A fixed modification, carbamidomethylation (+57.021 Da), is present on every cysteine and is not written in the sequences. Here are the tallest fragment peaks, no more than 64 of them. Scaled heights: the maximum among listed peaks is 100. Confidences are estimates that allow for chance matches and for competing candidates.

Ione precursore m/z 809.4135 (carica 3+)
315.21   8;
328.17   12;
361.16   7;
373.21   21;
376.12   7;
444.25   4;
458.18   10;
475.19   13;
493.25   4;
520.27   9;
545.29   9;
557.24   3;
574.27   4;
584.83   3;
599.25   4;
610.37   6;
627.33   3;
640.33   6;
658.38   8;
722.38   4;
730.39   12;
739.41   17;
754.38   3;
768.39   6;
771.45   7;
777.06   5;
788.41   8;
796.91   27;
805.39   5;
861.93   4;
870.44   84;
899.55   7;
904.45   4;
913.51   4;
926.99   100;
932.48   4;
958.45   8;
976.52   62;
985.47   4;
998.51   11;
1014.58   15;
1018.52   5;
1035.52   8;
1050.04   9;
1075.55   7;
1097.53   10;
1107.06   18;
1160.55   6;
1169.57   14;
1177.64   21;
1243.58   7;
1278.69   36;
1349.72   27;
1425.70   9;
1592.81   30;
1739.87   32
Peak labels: 315.21 y3 | 444.25 y4 | 458.18 b4-NH3 | 475.19 b4 | 520.27 int. YDKL | 545.29 y5 | 557.24 b5-NH3 | 574.27 b5 | 658.38 y6 | 730.39 y13-H2O 2+ | 739.41 y13 2+ | 771.45 y7 | 788.41 y14-NH3 2+ | 796.91 y14 2+ | 861.93 y15-NH3 2+ | 870.44 y15 2+ | 899.55 y8 | 926.99 y16 2+ | 932.48 b16-H2O 2+ | 976.52 y17 2+ | 1014.58 y9 | 1050.04 y18 2+ | 1107.06 y19 2+ | 1177.64 y10 | 1278.69 y11 | 1349.72 y12 | 1592.81 y14 | 1739.87 y15
Best hit: VNNM(+15.99)VLFDQATYDKLLTEAPK (very strong, 99%)
Modified residues: oxidation on M4 | Calculated monoisotopic mass: 2425.2199 Da

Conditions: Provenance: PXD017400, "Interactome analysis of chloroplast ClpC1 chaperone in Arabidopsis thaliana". The sample is from Arabidopsis thaliana. Conditions of this sample: material: rosette leaf, StrepTactin affinity eluate. Cleaved with trypsin. Instrument = Q Exactive.